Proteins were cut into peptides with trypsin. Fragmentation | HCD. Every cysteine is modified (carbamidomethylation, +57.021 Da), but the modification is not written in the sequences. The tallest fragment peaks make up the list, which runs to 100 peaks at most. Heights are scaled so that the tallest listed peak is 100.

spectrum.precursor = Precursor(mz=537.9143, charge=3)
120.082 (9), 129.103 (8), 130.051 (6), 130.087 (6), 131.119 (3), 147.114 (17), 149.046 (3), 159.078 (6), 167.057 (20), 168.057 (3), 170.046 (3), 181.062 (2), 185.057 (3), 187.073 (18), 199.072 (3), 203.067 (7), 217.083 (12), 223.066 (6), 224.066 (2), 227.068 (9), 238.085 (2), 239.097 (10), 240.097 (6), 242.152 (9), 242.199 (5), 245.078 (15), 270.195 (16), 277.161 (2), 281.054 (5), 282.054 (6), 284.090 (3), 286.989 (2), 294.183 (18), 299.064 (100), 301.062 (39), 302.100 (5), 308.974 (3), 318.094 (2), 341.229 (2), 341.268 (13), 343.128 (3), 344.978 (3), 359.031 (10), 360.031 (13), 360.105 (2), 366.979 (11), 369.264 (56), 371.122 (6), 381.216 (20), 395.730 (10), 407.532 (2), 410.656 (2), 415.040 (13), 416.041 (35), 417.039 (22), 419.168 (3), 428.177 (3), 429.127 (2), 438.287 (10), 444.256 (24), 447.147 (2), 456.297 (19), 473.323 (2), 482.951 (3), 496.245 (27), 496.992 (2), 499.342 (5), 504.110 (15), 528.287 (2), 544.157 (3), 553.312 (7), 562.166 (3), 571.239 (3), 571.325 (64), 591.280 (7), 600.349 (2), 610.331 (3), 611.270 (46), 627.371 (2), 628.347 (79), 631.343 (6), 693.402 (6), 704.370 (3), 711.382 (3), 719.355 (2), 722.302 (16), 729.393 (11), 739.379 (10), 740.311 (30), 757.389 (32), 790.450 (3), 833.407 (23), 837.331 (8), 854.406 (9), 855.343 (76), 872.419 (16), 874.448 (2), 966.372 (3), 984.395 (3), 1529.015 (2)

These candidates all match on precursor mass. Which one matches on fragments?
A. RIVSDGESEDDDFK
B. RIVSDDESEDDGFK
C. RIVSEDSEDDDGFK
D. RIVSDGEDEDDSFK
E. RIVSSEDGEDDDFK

RIVSDGEDEDDSFK, labeled D.

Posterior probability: 99%
Identified fragments:
- y1 +K, 147.114
- y2 +F, 294.183
- y3 +S, 381.216
- y4 +D, 496.245
- y5 +D, 611.270
- y6 +E, 740.311
- y7 +D, 855.343
- y7^2, 428.177
- y8 +E, 984.395
- b2 +RI, 270.195
- b3 +V, 369.264
- b4 +S, 456.297
- b5 +D, 571.325
- b6 +G, 628.347
- b7 +E, 757.389
- b8 +D, 872.419
- y1-H2O, 129.103
- y1-NH3, 130.087
- y6-H2O, 722.302
- y7-H2O, 837.331
- y7-H2O^2, 419.168
- y8-H2O, 966.372
- b4-H2O, 438.287
- b5-H2O, 553.312
- b5-H2O^2, 277.161
- b6-H2O, 610.331
- b7-H2O, 739.379
- b8-H2O, 854.406
- a2, 242.199
- a3, 341.268
- a6, 600.349
- a7, 729.393
- internal GE-CO, 159.078
- internal SD-H2O, 185.057
- internal GE, 187.073
- internal SD, 203.067
- internal ED-CO, 217.083
- internal ED-H2O, 227.068
- internal ED, 245.078
- internal DGE-H2O, 284.090
- internal DGE, 302.100
- internal DDS, 318.094
- internal DED, 360.105
- immonium F, 120.082